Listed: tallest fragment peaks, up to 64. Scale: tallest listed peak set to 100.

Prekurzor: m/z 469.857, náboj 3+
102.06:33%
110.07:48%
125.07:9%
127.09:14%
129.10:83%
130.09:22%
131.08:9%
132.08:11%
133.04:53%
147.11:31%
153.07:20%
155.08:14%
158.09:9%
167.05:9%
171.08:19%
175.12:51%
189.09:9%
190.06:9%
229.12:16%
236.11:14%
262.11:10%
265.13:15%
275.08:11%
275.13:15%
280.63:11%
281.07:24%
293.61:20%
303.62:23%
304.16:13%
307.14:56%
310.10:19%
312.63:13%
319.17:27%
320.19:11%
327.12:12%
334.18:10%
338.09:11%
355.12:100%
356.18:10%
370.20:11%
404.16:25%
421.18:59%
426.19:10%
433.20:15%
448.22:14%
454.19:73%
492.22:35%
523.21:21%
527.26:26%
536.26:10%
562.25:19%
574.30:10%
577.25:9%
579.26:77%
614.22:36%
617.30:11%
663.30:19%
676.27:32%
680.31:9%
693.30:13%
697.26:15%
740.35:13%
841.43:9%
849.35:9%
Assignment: C(cam)H(cam)VC(cam)TNSANC(cam)K (prob. 0.35); (cam)-C(cam)HVC(cam)TNSANC(cam)K (prob. 0.35); none of these (prob. 0.30)
Precursor neutral mass: 1406.549 Da
Labelled peaks under the best match: 110.07 = Imm-H; 129.10 = y1-H2O; 130.09 = y1-NH3; 133.04 = a1; 147.11 = y1; 275.08 = int(NC(cam)); 307.14 = y2; 327.12 = a2; 355.12 = b2; 404.16 = y3-NH3; 421.18 = y3; 426.19 = a3; 454.19 = b3; 492.22 = y4; 579.26 = y5; 614.22 = b4; 676.27 = y6-NH3; 693.30 = y6; 697.26 = b5-H2O

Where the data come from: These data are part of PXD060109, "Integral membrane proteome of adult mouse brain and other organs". Sample from Mus musculus. The sample: genotype: wild type; material: bladder; extract: integral membrane fraction (carbonate-extracted); time: adult. Proteins were cut into peptides with trypsin.